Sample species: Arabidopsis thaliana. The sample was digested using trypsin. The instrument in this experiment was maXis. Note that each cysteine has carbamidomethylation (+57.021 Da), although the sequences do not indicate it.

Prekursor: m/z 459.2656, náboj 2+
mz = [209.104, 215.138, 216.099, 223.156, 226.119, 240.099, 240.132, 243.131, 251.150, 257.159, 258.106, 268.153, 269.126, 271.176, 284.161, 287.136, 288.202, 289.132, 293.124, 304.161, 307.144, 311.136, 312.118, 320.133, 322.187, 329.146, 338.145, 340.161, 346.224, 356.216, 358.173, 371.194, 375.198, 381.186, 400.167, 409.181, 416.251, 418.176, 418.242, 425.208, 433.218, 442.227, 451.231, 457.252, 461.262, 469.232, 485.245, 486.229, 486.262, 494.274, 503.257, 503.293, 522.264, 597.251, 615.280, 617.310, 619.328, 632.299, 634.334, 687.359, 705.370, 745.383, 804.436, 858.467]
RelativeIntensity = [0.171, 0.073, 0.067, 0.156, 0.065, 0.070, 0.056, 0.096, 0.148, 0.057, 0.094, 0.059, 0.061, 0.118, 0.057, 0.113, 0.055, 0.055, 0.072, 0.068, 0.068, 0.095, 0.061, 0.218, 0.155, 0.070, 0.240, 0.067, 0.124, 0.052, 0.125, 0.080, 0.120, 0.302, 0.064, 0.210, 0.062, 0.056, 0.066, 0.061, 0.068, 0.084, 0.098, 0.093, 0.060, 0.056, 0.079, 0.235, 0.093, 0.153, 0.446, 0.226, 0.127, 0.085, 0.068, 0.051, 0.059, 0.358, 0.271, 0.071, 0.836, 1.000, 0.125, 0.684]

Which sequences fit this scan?
* LVAMSQLR, probability 98%

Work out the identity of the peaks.
* 705.370 = y6
* 634.334 = y5
* 503.293 = y4
* 804.436 = y7
* 271.176 = y2-NH3
* 486.262 = y4-NH3
* 687.359 = y6-H2O
* 288.202 = y2
* 617.310 = y5-NH3

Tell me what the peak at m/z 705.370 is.
You are looking at y6 at m/z 705.370, which corresponds to the last 6 residues (AMSQLR), charge 1+.

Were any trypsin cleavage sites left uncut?
It has none.